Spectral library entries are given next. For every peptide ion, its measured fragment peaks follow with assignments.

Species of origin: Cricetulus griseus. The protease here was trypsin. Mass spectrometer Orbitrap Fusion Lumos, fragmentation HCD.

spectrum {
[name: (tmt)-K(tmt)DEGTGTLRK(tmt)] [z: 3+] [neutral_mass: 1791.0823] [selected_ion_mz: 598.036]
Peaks
136.076 | 5.7
155.126 | 5.5
156.123 | 8.6
158.136 | 6.6
173.150 | 5.4
175.119 | 7.6
176.160 | 4.2
178.260 | 18.5
230.170 | 63.1 cleaved tag
248.181 | 21.1
351.732 | 12.3 b2++
376.276 | 23.0 y1
416.253 | 7.4 b3++
473.296 | 8.4
478.950 | 7.9
481.303 | 18.1 y7++
514.644 | 9.5
540.832 | 4.7
545.327 | 5.4
545.825 | 36.1 y8++
565.851 | 5.0
574.322 | 5.9 b7++
577.355 | 5.8
577.686 | 8.0
583.360 | 17.4
586.357 | 4.8
587.428 | 6.2 b1
592.029 | 20.9 parent-H2O+++
592.360 | 75.5 parent-NH3+++
603.339 | 5.0 y9++
639.357 | 4.8
687.903 | 4.1
700.407 | 8.5 b9-NH3++
702.455 | 26.6 b2
708.914 | 7.2 b9++
717.920 | 35.6
733.384 | 4.2
744.799 | 7.3
773.454 | 4.2
781.967 | 11.4
787.968 | 4.8
788.466 | 5.5
795.972 | 8.7
800.465 | 4.4
800.967 | 4.8
808.975 | 16.6
809.473 | 31.7
810.478 | 32.4
817.485 | 25.9
817.985 | 100.0
831.498 | 8.1 b3
961.598 | 7.3 y7
1041.140 | 5.8
1073.614 | 4.4 y8-NH3
1090.641 | 10.6 y8
1205.665 | 5.0 y9
1459.810 | 4.6
1460.809 | 6.2
1464.833 | 7.2
1475.837 | 4.3
1477.832 | 20.5
1479.840 | 7.1
1481.858 | 18.7
1483.853 | 13.1
}
Match probability: 99%

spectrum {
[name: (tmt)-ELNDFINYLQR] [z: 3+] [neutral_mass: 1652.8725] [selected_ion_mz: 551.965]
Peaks
120.081 | 34.1 immonium F
136.076 | 5.4 immonium Y
158.093 | 1.5 y1-NH3
175.119 | 10.2 y1
178.261 | 1.3
213.650 | 2.8
226.119 | 1.1
228.135 | 3.1 LN internal
230.171 | 4.2 cleaved tag
233.093 | 1.1
233.165 | 1.1
235.108 | 1.5
242.150 | 2.1 LQ internal
249.160 | 1.6
250.119 | 6.6 NY-CO internal
261.088 | 1.2
268.141 | 2.4
269.125 | 2.6
278.114 | 4.3 NY internal
286.152 | 7.3 y2-NH3
303.178 | 6.1 y2
314.114 | 1.1
331.219 | 2.8 a1
346.177 | 1.8
351.188 | 1.3
359.214 | 15.3 b1
374.172 | 1.0
382.210 | 1.6
391.199 | 4.8 INY internal
399.236 | 3.0 y3-NH3
416.262 | 10.4 y3
444.303 | 2.3 a2
454.287 | 1.4 b2-H2O
472.298 | 11.7 b2
558.347 | 1.8 a3
562.300 | 1.2 y4-NH3
579.326 | 12.5 y4
586.341 | 13.3 b3
589.310 | 1.6
603.368 | 1.3
629.383 | 5.1
676.343 | 9.4 y5-NH3
684.342 | 4.2 b4-NH3
693.369 | 39.9 y5
700.366 | 1.4
701.367 | 100.0 b4
704.337 | 4.3
789.427 | 3.4 y6-NH3
803.416 | 1.2
806.454 | 12.7 y6
820.442 | 7.2 a5
831.412 | 1.3 b5-NH3
848.437 | 19.8 b5
953.522 | 1.1 y7
961.521 | 1.7 b6
1075.563 | 1.6 b7
}
Match probability: 99%